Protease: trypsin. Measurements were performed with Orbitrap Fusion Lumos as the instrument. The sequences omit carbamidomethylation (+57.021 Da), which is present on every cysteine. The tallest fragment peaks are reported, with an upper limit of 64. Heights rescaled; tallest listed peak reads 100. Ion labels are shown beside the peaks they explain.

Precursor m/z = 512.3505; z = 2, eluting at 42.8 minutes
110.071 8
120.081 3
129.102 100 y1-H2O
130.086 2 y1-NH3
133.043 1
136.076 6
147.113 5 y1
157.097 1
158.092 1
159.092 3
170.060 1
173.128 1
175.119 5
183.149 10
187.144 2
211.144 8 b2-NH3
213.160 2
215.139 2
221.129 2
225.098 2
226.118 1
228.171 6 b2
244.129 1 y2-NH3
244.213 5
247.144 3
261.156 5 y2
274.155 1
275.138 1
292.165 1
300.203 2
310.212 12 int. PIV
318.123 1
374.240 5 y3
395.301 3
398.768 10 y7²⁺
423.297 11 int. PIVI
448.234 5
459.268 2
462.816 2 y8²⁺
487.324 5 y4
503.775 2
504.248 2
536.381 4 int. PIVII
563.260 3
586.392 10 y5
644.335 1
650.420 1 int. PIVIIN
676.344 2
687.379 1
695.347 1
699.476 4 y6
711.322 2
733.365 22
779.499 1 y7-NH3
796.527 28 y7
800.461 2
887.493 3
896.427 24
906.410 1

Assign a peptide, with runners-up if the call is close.
1) VKPIVIINK	0.99
Probably mixed in: KYGLDLCR, 2+, precursor 512.77. Ions: 175.119 (y1), 292.165 (b2), 448.234 (y3), 563.260 (y4), 676.344 (y5), 733.365 (y6), 896.427 (y7)